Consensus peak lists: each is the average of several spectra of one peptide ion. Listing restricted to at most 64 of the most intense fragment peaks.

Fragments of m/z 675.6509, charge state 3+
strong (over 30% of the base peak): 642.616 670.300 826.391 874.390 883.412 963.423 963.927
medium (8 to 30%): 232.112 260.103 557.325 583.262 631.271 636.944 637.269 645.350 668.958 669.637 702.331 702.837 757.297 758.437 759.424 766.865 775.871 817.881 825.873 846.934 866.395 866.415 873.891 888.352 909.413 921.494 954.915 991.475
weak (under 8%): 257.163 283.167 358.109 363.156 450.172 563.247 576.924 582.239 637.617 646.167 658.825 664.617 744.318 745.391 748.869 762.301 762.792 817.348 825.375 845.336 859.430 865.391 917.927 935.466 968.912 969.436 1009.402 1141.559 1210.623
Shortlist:
#1 VC(cam)NTFSEEHYIEQIQK 99%
Calculated mass: 2023.9309 Da; Share of listed intensity explained: 52%; Cleavages seen: 9 of 15
Assignments: 883.41 y_14²⁺ | 963.93 y_15²⁺ iso1 | 826.39 y_13²⁺ | 963.42 y_15²⁺ | 642.62 y_15³⁺ | 775.87 y_12²⁺ | 921.49 y_7 | 702.84 y_11²⁺ iso1 | 645.35 y_5 | 954.92 y_15-NH3²⁺ | 702.33 y_11²⁺ | 766.87 y_12-H2O²⁺ | 232.11 a_2 | 669.64 prec-H2O³⁺ | 260.10 b_2 | 758.44 y_6 | 817.88 y_13-NH3²⁺ | 658.83 y_10²⁺ | 363.16 internal NTF | 257.16 y_2-H2O

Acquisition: The sample analysed here came from Zea mays. For these spectra the fragmentation method was CID.